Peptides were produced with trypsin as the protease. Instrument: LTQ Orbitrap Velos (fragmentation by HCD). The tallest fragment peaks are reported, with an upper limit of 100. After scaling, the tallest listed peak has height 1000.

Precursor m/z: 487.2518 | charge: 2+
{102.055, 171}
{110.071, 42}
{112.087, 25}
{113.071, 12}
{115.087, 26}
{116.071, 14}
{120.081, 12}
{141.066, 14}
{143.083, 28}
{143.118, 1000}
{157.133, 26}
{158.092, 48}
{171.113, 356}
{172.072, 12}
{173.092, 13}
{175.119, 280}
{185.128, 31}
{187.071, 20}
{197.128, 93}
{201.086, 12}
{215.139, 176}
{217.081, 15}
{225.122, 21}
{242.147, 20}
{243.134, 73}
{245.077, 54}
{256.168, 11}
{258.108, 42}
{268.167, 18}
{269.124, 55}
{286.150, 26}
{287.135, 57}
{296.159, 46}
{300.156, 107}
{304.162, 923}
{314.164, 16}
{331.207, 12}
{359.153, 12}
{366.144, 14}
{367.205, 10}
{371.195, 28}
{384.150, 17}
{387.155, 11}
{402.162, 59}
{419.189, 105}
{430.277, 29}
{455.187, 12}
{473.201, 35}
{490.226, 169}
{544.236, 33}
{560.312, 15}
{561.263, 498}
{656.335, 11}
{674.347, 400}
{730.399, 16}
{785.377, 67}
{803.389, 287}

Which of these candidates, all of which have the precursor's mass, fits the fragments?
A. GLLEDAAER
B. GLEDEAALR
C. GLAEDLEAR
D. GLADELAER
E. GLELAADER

Best fit: E
In terms of matched b and y ions, the counts are 5 for A, 6 for B, 5 for C, 5 for D and 9 for E.

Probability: 99%
Ion assignments:
102.055,imm E
112.087,imm R-NH3
115.087,int AA-CO
143.083,int AA
143.118,a2
157.133,int LA-CO
158.092,y1-NH3
171.113,b2
175.119,y1
185.128,int LA
187.071,int AD
215.139,int LE-CO
217.081,int DE-CO
225.122,int LE-H2O
243.134,int LE
245.077,int DE
258.108,int AAD
286.150,y2-H2O
287.135,y2-NH3
300.156,b3
304.162,y2
371.195,int LAAD
402.162,y3-NH3
419.189,y3
473.201,y4-NH3
490.226,y4
544.236,y5-NH3
561.263,y5
656.335,y6-H2O
674.347,y6
785.377,y7-H2O
803.389,y7